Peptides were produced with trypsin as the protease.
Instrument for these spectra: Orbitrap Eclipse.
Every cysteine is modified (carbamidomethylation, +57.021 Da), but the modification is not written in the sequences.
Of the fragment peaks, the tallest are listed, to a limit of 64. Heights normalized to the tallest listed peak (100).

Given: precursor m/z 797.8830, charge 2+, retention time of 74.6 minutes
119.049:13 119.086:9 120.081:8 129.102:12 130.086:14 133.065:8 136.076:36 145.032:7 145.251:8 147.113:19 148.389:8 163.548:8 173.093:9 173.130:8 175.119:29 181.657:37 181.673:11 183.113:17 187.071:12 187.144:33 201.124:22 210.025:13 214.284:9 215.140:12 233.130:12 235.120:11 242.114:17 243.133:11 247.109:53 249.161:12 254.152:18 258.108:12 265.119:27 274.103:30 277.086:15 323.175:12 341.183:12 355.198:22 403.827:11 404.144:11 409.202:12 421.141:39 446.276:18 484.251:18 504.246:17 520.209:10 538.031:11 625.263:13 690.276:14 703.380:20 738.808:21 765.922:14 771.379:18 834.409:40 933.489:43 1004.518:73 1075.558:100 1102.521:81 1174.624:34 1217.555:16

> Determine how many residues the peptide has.
Its length is 15 residues.

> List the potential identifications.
{"SGEM[Oxidation]VAAVMQEGLTR": "99%"}

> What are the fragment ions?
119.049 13 unassigned
119.086 9 unassigned
120.081 8 unassigned
129.102 12 unassigned
130.086 14 unassigned
133.065 8 unassigned
136.076 36 unassigned
145.032 7 unassigned
145.251 8 unassigned
147.113 19 unassigned
148.389 8 unassigned
163.548 8 unassigned
173.093 9 unassigned
173.130 8 unassigned
175.119 29 y1
181.657 37 unassigned
181.673 11 unassigned
183.113 17 unassigned
187.071 12 unassigned
187.144 33 unassigned
201.124 22 unassigned
210.025 13 unassigned
214.284 9 unassigned
215.140 12 unassigned
233.130 12 unassigned
235.120 11 unassigned
242.114 17 unassigned
243.133 11 unassigned
247.109 53 unassigned
249.161 12 unassigned
254.152 18 unassigned
258.108 12 unassigned
265.119 27 unassigned
274.103 30 b3
277.086 15 unassigned
323.175 12 unassigned
341.183 12 unassigned
355.198 22 unassigned
403.827 11 unassigned
404.144 11 unassigned
409.202 12 y7-NH3^2
421.141 39 b4
446.276 18 y4
484.251 18 unassigned
504.246 17 unassigned
520.209 10 b5
538.031 11 unassigned
625.263 13 unassigned
690.276 14 unassigned
703.380 20 y6
738.808 21 unassigned
765.922 14 unassigned
771.379 18 unassigned
834.409 40 y7
933.489 43 y8
1004.518 73 y9
1075.558 100 y10
1102.521 81 unassigned
1174.624 34 y11
1217.555 16 unassigned

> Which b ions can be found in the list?
b3, b4 and b5.

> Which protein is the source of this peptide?
Probable acyl-CoA thioesterase II TesB2 (TEII) (tesB2, I6X4S7), residues 257 to 271.